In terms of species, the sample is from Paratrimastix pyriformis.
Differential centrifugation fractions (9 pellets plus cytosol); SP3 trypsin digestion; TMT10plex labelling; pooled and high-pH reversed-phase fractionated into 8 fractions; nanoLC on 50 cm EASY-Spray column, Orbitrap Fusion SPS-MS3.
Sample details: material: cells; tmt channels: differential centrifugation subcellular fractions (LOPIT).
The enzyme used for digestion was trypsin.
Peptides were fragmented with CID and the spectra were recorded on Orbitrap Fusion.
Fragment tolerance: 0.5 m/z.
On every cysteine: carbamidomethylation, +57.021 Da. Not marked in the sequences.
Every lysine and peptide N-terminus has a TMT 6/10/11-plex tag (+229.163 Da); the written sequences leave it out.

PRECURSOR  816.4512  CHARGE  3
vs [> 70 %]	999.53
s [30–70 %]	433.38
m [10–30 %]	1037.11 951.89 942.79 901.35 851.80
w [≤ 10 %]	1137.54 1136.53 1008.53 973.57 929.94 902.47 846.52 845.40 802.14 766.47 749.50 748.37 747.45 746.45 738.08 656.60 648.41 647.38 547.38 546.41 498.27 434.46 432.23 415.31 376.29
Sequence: AGVEFCDGAPQLGAVVTLGK
Chance of being right: 90%
Lower-ranked matches: n/a
Chemical formula: C103[13C]8H181N25[15N]2O32S; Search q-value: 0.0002; Protein: DUF1349 domain-containing protein (PAPYR_1843, A0ABQ8URG3); Organism: Paratrimastix pyriformis
Annotation: 433.38 -> y2+ | 942.79 -> b17-H2O++ | 901.35 -> b16++ | 851.80 -> b15++ | 951.89 -> b17++ | 802.14 -> b14++ | 1008.53 -> b7+ | 1136.53 -> b9+ | 434.46 -> y2+ isotope | 546.41 -> y3+ | 376.29 -> y1+ | 1137.54 -> b9+ isotope | 766.47 -> b13++ | 746.45 -> y5+ | 738.08 -> b12++ | 656.60 -> y11++ | 747.45 -> y5+ isotope | 547.38 -> y3+ isotope